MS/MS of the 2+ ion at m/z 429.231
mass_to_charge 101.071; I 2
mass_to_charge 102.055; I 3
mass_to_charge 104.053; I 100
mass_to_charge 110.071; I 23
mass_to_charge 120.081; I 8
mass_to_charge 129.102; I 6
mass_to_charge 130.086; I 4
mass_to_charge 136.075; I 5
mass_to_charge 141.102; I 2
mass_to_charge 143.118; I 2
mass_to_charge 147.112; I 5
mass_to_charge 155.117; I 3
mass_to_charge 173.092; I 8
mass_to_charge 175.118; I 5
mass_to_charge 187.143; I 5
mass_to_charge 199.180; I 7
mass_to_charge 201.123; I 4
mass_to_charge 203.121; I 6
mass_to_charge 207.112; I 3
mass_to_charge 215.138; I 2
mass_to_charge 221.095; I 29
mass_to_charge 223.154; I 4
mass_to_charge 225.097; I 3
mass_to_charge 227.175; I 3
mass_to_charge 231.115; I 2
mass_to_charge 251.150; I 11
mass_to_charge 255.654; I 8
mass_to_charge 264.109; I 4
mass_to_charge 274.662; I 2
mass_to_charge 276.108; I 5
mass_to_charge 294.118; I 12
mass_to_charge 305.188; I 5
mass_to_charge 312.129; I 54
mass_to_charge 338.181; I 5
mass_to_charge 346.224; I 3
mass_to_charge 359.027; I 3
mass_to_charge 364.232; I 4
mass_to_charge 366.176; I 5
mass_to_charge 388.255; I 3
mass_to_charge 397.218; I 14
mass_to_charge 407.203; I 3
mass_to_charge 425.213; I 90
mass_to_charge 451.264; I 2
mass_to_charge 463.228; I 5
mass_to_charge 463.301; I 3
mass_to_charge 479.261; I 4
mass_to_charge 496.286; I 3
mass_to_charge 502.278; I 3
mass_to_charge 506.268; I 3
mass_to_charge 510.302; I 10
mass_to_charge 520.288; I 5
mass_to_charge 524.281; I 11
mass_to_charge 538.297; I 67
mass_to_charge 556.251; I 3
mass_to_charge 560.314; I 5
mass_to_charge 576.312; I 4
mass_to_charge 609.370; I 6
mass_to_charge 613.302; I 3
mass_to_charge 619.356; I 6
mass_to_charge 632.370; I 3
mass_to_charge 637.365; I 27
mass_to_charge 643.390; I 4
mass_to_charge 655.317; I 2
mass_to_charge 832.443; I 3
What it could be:
1. SSHLIVMA, probability 0.90
Modified residues: none; Molecular formula: C37H64N10O11S; Calculated mass: 856.4477 Da; Share of listed intensity explained: 76%; Cleavages seen: 4 of 7; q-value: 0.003; Observed mass: 856.447 Da
Matched peaks:
m/z 221.095: y2
m/z 312.129: b3
m/z 425.213: b4
m/z 538.297: b5
m/z 637.365: b6
m/z 294.118: b3-18
m/z 407.203: b4-18
m/z 520.288: b5-18
m/z 619.356: b6-18
m/z 397.218: a4
m/z 510.302: a5
m/z 609.370: a6
m/z 199.180: LI-28 internal
m/z 203.121: VM-28 internal
m/z 223.154: HL-28 internal
m/z 225.097: SH internal
m/z 227.175: LI internal
m/z 231.115: VM internal
m/z 251.150: HL internal
m/z 338.181: SHL internal
m/z 364.232: HLI internal
m/z 451.264: SHLI internal
m/z 463.301: HLIV internal
m/z 104.053: imm. M
m/z 110.071: imm. H

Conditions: This sample is of Drosophila melanogaster origin. Protease for the digest: trypsin. Fragmentation was carried out by HCD, with Q Exactive as the instrument.